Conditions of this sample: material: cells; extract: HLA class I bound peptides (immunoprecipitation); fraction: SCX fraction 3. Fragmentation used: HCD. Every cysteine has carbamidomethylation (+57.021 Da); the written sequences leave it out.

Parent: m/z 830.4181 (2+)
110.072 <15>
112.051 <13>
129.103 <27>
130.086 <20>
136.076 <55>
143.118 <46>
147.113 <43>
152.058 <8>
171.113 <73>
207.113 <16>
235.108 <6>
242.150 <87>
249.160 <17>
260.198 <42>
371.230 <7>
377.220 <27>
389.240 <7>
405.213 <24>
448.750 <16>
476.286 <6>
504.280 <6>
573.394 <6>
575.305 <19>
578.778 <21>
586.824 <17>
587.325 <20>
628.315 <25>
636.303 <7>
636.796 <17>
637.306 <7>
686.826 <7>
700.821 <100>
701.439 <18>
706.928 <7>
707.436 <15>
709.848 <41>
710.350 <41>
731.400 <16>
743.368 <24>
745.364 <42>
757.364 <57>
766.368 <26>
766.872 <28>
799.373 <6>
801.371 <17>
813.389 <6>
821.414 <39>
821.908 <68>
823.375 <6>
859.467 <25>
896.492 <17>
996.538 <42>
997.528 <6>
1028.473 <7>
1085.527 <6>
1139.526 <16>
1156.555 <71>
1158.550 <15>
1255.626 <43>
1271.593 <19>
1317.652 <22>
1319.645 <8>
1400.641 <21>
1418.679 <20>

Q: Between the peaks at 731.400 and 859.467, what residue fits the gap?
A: The residue mass of glutamine (Q) is 128.059, which matches the gap of 128.067.

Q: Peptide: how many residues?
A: Peptide length = 14 residues.

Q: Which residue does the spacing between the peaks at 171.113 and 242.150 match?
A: The residue mass of alanine (A) is 71.037, which matches the gap of 71.037.

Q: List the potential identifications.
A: GLAYVCHQRGEELK
ID confidence: 99%
Competing matches: none

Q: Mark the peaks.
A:
y1+ 147.113
y2+ 260.198
y3+ 389.240
y5+ 575.305
y6+ 731.400
y7+ 859.467
y9+ 1156.555
y9++ 578.778
y10+ 1255.626
y10++ 628.315
y11+ 1418.679
y11++ 709.848
y12++ 745.364
b2+ 171.113
b3+ 242.150
b4+ 405.213
b5+ 504.280
b7+ 801.371
b9+ 1085.527
b11+ 1271.593
b11++ 636.303
b12+ 1400.641
b12++ 700.821
b13++ 757.364
y1-H2O+ 129.103
y1-NH3+ 130.086
y3-H2O+ 371.230
y9-NH3+ 1139.526
a2+ 143.118
a4+ 377.220
a5+ 476.286
prec-H2O++ 821.414
prec-NH3++ 821.908
int. AY-CO 207.113
int. AY 235.108
Imm-H 110.072
Imm-Y 136.076
y11++ iso1 710.350

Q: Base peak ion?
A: The peak at m/z 700.821 is b12++: the first 12 residues (GLAYVCHQRGEE), charge 2+.

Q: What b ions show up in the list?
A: b2, b3, b4, b5, b7, b9, b11, b12 and b13.